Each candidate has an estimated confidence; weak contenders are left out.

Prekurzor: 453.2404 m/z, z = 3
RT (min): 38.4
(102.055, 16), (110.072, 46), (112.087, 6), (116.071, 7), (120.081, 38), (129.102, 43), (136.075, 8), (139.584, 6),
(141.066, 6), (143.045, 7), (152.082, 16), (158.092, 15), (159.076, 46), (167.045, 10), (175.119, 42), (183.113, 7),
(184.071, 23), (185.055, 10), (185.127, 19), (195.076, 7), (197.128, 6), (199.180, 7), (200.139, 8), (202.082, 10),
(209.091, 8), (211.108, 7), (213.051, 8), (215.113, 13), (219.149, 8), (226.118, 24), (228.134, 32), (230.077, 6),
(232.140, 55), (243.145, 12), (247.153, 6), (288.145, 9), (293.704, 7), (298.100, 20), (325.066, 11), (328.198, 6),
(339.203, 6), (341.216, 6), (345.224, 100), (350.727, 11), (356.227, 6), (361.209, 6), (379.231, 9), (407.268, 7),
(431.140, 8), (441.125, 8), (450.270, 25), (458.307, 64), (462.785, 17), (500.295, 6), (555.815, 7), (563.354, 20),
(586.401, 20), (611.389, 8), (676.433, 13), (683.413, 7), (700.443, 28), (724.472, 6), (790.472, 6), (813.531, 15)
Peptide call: NDEE[+57.0215]LNKLLGR
Reliability: leaning
Other possibilities: NDE[+57.0215]ELNKLLGR - doubtful
Precursor neutral mass: 1356.699 Da
Explained peaks (top candidate): 102.055: imm(E), 112.087: imm(R-NH3), 158.092: y_1-NH3+, 175.119: y_1+, 200.139: LN-CO internal, 202.082: a_2+, 213.051: b_2-NH3+, 215.113: y_2-NH3+, 228.134: LN internal, 230.077: b_2+, 232.140: y_2+, 243.145: NK internal, 293.704: y_5++, 328.198: y_3-NH3+, 345.224: y_3+, 350.727: y_6++, 356.227: LNK internal, 407.268: y_7++, 431.140: DEE[+57.0215] internal, 458.307: y_4+, 500.295: y_8++, 555.815: y_9-H2O++, 586.401: y_5+, 683.413: y_6-NH3+, 700.443: y_6+, 813.531: y_7+

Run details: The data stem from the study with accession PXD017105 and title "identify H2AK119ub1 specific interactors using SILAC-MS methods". organism=Homo sapiens. SILAC-labelled 293T nuclear extract; pull-down with biotinylated H2A or H2AK119ub1 mononucleosomes on streptavidin beads; light and heavy eluates combined, in-gel digested; nano-LC-MS/MS on Easy nLC 1000 with Q Exactive. Recorded for this sample: strain: HEK293T; material: nuclear extract pull-down; extract: mononucleosome pull-down, in-gel digest; bait: H2AK119ub1 mononucleosome and unmodified H2A mononucleosome mixed. Digestion was done with trypsin. How were the spectra acquired? On Q Exactive, using HCD.